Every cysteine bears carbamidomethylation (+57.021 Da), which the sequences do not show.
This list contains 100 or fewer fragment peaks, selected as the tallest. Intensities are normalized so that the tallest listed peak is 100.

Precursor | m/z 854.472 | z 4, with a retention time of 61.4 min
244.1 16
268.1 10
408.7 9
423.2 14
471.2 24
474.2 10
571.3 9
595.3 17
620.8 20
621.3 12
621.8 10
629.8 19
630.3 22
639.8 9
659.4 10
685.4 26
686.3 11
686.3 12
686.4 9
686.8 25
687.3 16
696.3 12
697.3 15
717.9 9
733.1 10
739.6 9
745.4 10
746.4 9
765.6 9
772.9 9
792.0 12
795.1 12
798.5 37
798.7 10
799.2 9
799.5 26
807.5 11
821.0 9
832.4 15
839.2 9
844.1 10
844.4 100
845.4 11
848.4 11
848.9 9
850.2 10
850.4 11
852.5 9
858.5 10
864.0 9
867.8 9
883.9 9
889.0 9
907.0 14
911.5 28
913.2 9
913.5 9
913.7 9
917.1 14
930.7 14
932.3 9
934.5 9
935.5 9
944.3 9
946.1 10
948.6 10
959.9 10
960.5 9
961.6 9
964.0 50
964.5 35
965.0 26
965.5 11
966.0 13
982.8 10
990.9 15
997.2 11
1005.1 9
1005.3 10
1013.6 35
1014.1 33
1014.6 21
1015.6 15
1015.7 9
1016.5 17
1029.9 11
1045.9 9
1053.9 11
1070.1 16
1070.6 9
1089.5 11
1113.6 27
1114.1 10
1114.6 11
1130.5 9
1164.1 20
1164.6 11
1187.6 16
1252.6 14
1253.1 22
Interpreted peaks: 244.1 is y2, 571.3 is y5, 685.4 is y6, 798.5 is y7, 911.5 is y8, 935.5 is y16++, 964.0 is y17++, 1013.6 is y18++, 1070.1 is y19++, 1113.6 is y20++, 1164.1 is y21++, 697.3 is b6, 844.4 is b7, 471.2 is b8++, 595.3 is b10++, 1252.6 is b22++, 686.3 is y6 isotope, 845.4 is b7 isotope
Sequence: TNERPVFPFTSIVGQEEMKLSLILNVIDPK [99%]
Monoisotopic mass: 3413.8269 Da | Cleavages seen: 14 of 29 | Source protein: Magnesium-chelatase subunit ChlI (chlI, P31205) | Precursor neutral mass: 3413.859 Da | Residues the ladder does not order: T1-V6, Q15-L22, V26-D28, P29-K30

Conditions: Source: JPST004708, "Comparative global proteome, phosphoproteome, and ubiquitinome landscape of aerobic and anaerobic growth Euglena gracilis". Sample: Euglena gracilis. Sample details: strain: NIES-48; material: cells; treatment: aerobic; medium: nitrogen-free modified Cramer-Myers medium pH 3.5; extract: K-epsilon-GG ubiquitin remnant peptide enrichment; method: timsTOF HT, 60 min gradient, DDA. Digest: trypsin. The fragment scans are low resolution (about ±0.5 m/z).